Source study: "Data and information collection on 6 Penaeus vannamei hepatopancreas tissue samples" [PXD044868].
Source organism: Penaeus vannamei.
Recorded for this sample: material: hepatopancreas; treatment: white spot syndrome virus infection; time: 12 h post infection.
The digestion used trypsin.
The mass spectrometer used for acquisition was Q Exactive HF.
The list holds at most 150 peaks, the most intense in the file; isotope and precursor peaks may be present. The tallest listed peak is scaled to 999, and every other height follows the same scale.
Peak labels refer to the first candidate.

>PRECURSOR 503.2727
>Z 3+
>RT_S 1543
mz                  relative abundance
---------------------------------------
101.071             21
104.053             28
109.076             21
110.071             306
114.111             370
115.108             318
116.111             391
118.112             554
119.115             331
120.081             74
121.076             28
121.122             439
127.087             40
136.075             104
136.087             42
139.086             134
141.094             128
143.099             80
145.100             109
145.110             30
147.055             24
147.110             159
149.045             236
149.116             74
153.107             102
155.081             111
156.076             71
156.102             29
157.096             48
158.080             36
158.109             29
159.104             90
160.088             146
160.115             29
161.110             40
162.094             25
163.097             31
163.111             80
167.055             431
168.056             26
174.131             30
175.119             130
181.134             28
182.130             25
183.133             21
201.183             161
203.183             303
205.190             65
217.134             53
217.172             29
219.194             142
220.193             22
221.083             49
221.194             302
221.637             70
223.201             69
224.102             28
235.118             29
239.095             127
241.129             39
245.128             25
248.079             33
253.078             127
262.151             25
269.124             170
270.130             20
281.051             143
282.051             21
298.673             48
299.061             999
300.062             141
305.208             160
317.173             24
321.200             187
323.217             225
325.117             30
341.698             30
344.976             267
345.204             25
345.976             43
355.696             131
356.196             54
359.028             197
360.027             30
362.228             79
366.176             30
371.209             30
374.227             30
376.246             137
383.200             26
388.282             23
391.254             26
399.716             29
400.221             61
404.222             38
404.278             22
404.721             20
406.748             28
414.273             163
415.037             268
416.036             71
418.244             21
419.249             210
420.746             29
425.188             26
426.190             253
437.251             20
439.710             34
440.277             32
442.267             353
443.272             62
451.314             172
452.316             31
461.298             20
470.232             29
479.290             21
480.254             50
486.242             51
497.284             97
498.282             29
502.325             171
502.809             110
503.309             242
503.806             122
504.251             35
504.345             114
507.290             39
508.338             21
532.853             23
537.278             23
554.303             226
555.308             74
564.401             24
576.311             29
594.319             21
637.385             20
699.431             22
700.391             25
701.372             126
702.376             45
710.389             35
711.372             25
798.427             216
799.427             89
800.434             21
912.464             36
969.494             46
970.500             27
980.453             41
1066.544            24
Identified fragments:
101.071,imm. Q
110.071,imm. H
114.111,reporter ion
115.108,reporter ion
116.111,reporter ion
118.112,reporter ion
119.115,reporter ion
121.122,reporter ion
175.119,y1
221.637,b1++
269.124,int(PGN)
270.130,int(PGN) isotope
298.673,b3++
355.696,b4++
356.196,b4++ isotope
366.176,int(PGNP)
383.200,y3-NH3
399.716,y7++
404.222,b5++
404.721,b5++ isotope
414.273,a1
442.267,b1
443.272,b1 isotope
480.254,y4-NH3
497.284,y4
537.278,y5-NH3
554.303,y5
555.308,y5 isotope
594.319,b9-H2O++
701.372,y6
702.376,y6 isotope
710.389,b4
798.427,y7
799.427,y7 isotope
800.434,y7 2nd isotope
912.464,y8
969.494,y9
970.500,y9 isotope
1066.544,y10
Candidate sequences:
1. [iTRAQ8plex]-HPGNPFGPPQR | 99%
Mods: an iTRAQ 8-plex tag on the N-terminus
Molecular formula: C61[13C]7H102N21[15N]O17
Precursor mass error: -2.4 ppm
Share of listed intensity explained: 35%
Cleavages seen: 8 of 10
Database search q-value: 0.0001
Source protein: Pacifastin light chain (C7M84_012148, A0A423SZH0)
Species: Penaeus vannamei
Specificity: one end was not made by the enzyme
Stretches of unproven order: P8-Q10